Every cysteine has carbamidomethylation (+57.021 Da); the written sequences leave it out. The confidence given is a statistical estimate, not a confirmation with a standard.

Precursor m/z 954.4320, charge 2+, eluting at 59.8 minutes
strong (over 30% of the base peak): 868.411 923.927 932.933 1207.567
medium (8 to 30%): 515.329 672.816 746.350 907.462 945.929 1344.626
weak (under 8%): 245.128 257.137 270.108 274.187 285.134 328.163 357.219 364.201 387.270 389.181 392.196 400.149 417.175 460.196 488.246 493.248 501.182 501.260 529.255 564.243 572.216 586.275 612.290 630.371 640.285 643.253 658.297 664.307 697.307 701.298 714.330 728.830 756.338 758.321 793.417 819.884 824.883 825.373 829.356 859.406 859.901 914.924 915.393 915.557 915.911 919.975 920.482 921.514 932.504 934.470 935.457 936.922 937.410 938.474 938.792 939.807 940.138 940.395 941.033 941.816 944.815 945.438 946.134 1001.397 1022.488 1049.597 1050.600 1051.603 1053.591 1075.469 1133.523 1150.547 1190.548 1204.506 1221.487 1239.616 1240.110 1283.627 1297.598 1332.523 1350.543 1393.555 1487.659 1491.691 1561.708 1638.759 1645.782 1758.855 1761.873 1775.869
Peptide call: [Carbamyl]-EPFFHGQDNYDQLVR (99%)
Precursor error: -5.4 ppm
Matched intensity: 60%
Backbone bonds with an ion: 12 of 14
Annotation: 274.19 = y2, 387.27 = y3, 515.33 = y4, 793.42 = y6, 907.46 = y7, 1022.49 = y8, 1150.55 = y9, 1207.57 = y10, 1344.63 = y11, 672.82 = y11^2, 1491.69 = y12, 746.35 = y12^2, 1638.76 = y13, 819.88 = y13^2, 868.41 = y14^2, 270.11 = b2, 417.18 = b3, 564.24 = b4, 701.30 = b5, 758.32 = b6, 1133.52 = y9-17, 1190.55 = y10-17, 664.31 = y11-17^2, 859.41 = y14-18^2, 859.90 = y14-17^2, 389.18 = a3, 945.44 = precursor-18^2, 945.93 = precursor-17^2, 245.13 = int(PF), 257.14 = int(FH-28), 285.13 = int(FH), 392.20 = int(PFF), 529.26 = int(PFFH), 586.28 = int(PFFHG), 714.33 = int(PFFHGQ)

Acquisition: Sample species: Homo sapiens. Conditions of this sample: strain: BT-474; material: cultured breast cancer cells; extract: full proteome, hydrophilic strong anion exchange fractionation; fraction: 20. Proteins were digested with trypsin. Acquired with HCD fragmentation.